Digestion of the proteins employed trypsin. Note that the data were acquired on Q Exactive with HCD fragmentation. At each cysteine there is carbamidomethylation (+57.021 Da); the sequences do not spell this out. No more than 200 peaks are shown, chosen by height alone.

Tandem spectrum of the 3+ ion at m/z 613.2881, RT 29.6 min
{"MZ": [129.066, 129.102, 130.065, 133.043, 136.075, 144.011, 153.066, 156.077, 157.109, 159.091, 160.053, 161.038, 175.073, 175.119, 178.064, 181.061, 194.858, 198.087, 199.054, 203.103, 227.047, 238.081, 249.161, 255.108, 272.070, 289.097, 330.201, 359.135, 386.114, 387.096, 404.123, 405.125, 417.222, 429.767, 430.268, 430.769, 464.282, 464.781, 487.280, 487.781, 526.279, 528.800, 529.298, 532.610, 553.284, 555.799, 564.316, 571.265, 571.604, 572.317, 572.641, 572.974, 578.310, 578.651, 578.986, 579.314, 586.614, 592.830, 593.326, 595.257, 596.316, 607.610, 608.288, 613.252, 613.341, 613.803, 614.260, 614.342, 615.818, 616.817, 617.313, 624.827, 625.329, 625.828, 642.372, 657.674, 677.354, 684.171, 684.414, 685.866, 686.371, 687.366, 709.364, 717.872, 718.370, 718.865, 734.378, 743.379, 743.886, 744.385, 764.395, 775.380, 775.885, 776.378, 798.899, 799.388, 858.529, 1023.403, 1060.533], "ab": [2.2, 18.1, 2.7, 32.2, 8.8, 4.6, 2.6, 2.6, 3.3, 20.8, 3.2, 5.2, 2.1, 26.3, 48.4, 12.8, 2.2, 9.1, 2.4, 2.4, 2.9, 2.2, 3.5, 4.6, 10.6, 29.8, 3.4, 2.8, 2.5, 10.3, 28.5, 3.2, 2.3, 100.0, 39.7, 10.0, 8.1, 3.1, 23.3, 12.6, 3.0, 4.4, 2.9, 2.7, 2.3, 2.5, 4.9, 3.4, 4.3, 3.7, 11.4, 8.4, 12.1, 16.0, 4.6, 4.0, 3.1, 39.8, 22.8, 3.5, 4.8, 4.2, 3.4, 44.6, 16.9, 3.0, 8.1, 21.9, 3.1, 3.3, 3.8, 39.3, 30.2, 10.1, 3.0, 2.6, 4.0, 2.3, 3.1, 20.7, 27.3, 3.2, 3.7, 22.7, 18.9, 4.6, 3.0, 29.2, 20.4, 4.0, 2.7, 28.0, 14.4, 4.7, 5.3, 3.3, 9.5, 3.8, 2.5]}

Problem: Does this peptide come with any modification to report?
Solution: Yes. Modification(s): oxidation on M7.

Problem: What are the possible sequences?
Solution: {"CQDWGAM[+15.9949]DAKAGSLRR": 0.99}

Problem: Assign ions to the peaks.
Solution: 175.12 (y1) | 330.20 (y6(2+)) | 858.53 (y8) | 429.77 (y8(2+)) | 487.28 (y9(2+)) | 596.32 (y11(2+)) | 624.83 (y12(2+)) | 717.87 (y13(2+)) | 775.38 (y14(2+)) | 289.10 (b2) | 404.12 (b3) | 157.11 (y1-H2O) | 642.37 (y6-NH3) | 564.32 (y11-CH4SO(2+)) | 592.83 (y12-CH4SO(2+)) | 615.82 (y12-H2O(2+)) | 685.87 (y13-CH4SO(2+)) | 743.38 (y14-CH4SO(2+)) | 272.07 (b2-NH3) | 386.11 (b3-H2O) | 387.10 (b3-NH3) | 133.04 (a1) | 607.61 (prec-NH3(3+)) | 129.07 (int(GA)) | 359.14 (int(DWG)) | 159.09 (immonium W) | 405.13 (b3 isotope) | 430.27 (y8(2+) isotope) | 430.77 (y8(2+) 2nd isotope) | 487.78 (y9(2+) isotope) | 593.33 (y12-CH4SO(2+) isotope) | 625.33 (y12(2+) isotope) | 625.83 (y12(2+) 2nd isotope) | 686.37 (y13-CH4SO(2+) isotope) | 718.37 (y13(2+) isotope) | 718.87 (y13(2+) 2nd isotope) | 743.89 (y14-CH4SO(2+) isotope) | 744.39 (y14-CH4SO(2+) 2nd isotope) | 775.89 (y14(2+) isotope)

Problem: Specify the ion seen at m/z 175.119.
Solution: The signal at m/z 175.119 is annotated y1: the last residue (R), charge 1+.

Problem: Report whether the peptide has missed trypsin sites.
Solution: Yes; the enzyme missed 2, after K10 and R15.

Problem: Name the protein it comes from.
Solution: Gamma-crystallin C (CRYGC, P07315), residues 154 to 169.